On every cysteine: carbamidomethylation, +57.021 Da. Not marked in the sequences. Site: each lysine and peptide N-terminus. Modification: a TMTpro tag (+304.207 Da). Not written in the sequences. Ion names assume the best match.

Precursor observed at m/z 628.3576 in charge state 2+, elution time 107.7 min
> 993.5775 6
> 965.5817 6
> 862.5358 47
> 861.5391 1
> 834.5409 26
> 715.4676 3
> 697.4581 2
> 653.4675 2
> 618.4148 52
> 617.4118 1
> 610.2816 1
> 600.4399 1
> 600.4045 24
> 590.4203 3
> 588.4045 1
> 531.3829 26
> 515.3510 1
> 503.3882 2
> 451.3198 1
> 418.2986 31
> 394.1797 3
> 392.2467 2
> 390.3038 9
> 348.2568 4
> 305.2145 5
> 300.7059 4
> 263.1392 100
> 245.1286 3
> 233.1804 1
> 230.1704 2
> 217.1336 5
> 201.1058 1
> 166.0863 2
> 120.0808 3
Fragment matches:
y1 +F	166.0863
y2 +P	263.1392
y3 +M	394.1797
b1 +L	418.2986
b2 +L	531.3829
b3 +S	618.4148
b4 +P	715.4676
b5 +F	862.5358
b6 +M	993.5775
y2-H2O	245.1286
b3-H2O	600.4045
b4-H2O	697.4581
a1	390.3038
a2	503.3882
a3	590.4203
a5	834.5409
a6	965.5817
imm. F	120.0808
intact tag	305.2145
Match: LLSPFMPF (99%)
Mods: only the fixed ones; Molecular formula: C56[13C]7H95N9[15N]2O13S; Calculated mass: 1254.7007 Da; Precursor mass error: -0.0 ppm; Bond coverage: 7 of 7; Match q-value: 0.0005; Neutral mass: 1254.701 Da; Peptide ends: one end was not made by the enzyme

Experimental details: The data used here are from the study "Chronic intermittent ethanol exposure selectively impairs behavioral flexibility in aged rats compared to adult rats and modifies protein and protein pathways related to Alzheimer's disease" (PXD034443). The sample originates from Rattus norvegicus. Proteolysis: trypsin. Measurements were performed with Q Exactive HF as the instrument.